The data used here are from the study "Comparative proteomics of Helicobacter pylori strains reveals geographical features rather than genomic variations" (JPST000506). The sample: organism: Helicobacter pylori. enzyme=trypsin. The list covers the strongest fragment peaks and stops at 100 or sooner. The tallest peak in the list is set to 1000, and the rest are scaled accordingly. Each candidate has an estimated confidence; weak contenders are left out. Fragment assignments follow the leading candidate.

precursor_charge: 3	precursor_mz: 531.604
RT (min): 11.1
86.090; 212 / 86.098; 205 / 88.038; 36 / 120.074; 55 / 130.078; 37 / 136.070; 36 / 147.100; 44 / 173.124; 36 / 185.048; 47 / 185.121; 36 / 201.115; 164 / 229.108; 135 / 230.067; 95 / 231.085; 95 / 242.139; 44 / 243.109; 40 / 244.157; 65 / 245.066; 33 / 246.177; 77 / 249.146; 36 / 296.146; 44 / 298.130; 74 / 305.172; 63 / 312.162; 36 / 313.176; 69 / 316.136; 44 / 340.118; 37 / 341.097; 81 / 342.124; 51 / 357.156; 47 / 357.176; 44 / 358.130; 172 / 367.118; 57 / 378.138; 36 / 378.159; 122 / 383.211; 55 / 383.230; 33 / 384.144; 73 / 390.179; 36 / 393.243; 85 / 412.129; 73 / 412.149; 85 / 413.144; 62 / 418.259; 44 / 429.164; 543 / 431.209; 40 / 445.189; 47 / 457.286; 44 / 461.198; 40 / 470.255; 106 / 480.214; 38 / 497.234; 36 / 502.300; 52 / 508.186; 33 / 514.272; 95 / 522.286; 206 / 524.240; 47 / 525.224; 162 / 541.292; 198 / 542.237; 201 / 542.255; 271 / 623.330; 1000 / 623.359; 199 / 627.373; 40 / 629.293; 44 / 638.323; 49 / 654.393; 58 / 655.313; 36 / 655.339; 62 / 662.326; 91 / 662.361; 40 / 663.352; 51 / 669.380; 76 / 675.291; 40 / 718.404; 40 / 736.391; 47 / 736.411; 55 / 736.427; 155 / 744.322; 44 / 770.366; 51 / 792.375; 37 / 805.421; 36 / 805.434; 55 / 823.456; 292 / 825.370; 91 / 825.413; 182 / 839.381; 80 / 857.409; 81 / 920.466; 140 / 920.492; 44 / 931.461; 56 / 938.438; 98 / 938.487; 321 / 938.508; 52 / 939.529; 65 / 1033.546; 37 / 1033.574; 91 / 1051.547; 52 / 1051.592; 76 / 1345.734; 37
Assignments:
246.18,y2 +VK
393.24,y3 +F
522.29,y4 +E
623.33,y5 +T
736.43,y6 +L
823.46,y7 +S
938.49,y8 +D
1051.55,y9 +I
358.13,b3 +DNQ
542.26,b5 +AI
655.34,b6 +I
770.37,b7 +D
857.41,b8 +S
718.40,y6-H2O
805.43,y7-H2O
920.47,y8-H2O
1033.55,y9-H2O
1345.73,y12-H2O
412.15,b4-NH3
524.24,b5-H2O
525.22,b5-NH3
638.32,b6-NH3
839.38,b8-H2O
88.04,a1
243.11,int(NQ)
431.21,int(SLTE)
86.10,imm(L/I)
Sequence: DNQAIIDSLTEFVK (confident, 99%)
PTMs: none
Molecular formula: C70H113N17O25
Monoisotopic mass: 1591.8094 Da
Matched intensity: 42%
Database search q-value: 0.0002
Protein: Flagellar hook-associated protein 2 (fliD, P96786)
Location: 480-493
Measured neutral mass: 1591.790 Da
Order not shown by the fragments: D1-Q3, A4-I5, V13-K14